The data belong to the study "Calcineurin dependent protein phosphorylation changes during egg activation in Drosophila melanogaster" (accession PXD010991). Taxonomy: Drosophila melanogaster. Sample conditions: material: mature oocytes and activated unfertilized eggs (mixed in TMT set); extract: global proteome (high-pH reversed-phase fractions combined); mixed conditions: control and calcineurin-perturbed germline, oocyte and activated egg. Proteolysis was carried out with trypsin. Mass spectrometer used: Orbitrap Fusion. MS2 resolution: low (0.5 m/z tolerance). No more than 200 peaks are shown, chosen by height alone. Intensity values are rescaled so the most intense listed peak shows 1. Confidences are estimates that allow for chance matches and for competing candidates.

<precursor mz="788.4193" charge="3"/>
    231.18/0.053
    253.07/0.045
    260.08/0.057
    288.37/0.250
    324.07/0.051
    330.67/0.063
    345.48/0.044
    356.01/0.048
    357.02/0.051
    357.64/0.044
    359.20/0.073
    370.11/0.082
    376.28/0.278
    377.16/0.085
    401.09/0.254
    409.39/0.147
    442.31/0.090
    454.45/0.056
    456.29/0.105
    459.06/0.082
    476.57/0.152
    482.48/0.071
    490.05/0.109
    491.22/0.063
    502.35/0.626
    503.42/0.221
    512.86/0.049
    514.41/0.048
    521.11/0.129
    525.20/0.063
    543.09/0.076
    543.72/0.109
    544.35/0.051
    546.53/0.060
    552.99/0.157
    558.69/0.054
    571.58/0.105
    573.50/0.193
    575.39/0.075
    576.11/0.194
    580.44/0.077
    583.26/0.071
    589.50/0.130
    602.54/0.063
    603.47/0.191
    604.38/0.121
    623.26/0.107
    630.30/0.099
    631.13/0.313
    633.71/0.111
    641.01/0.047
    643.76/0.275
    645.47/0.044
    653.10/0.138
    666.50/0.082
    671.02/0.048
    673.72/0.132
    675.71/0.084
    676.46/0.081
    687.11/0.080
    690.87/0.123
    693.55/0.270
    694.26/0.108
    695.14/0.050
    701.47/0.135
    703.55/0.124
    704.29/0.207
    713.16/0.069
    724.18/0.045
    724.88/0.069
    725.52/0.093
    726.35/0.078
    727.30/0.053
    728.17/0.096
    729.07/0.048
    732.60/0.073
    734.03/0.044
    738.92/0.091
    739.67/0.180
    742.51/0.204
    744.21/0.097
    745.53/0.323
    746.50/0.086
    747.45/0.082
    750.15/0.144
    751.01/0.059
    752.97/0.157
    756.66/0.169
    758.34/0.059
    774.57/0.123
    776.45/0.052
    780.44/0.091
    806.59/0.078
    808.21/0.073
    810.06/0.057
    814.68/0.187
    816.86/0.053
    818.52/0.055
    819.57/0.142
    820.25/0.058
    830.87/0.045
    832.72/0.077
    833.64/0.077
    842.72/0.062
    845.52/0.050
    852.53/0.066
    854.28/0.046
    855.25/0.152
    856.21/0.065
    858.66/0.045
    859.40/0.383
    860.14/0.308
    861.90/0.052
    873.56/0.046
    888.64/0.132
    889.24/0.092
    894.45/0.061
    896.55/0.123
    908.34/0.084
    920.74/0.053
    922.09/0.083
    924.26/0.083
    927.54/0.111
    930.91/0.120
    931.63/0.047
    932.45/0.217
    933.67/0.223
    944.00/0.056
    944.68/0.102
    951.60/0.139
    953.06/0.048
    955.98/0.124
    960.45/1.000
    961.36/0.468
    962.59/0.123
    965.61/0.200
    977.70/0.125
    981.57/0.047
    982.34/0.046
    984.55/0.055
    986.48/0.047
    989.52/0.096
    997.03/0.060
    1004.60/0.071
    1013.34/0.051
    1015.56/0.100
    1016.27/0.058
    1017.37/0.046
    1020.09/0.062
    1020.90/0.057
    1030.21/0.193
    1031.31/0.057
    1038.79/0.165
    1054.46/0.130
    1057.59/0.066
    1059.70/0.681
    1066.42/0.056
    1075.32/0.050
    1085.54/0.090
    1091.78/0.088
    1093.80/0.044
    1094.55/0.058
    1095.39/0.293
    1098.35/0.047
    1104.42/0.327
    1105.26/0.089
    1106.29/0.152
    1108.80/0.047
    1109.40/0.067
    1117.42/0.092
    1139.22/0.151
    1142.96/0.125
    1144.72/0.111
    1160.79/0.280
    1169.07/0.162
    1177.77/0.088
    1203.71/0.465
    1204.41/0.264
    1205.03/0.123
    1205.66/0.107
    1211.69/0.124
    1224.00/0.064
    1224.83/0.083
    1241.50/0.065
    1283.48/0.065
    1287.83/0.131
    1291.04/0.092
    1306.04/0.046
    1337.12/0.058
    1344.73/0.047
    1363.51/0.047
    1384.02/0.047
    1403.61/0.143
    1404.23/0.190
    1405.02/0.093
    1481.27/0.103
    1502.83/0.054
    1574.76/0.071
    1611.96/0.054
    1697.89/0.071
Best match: [+229.1629]-M[+15.9949]LVDDIGDVTVTNDGATILR (99%)
Formula: C97[13C]4H172N25[15N]O36S; Precursor mass error: +4.6 ppm; Source protein: T-complex protein 1 subunit alpha (CCT1, P12613); Species: Drosophila melanogaster; Neutral mass: 2362.236 Da; Residues whose order the peaks leave open: M1-V3, D14-G15
Annotated peaks: [(288.37, "y2"), (401.09, "y3"), (502.35, "y4"), (573.50, "y5"), (745.53, "y7"), (859.40, "y8"), (960.45, "y9"), (1059.70, "y10"), (1160.79, "y11"), (589.50, "b3"), (704.29, "b4"), (819.57, "b5"), (932.45, "b6"), (989.52, "b7"), (1104.42, "b8"), (1203.71, "b9"), (653.10, "b10++"), (1403.61, "b11"), (752.97, "b12++"), (1038.79, "b18++"), (1095.39, "b19++"), (630.30, "y6 or y12++"), (503.42, "y4 isotope"), (746.50, "y7 isotope"), (961.36, "y9 isotope"), (1105.26, "b8 isotope")]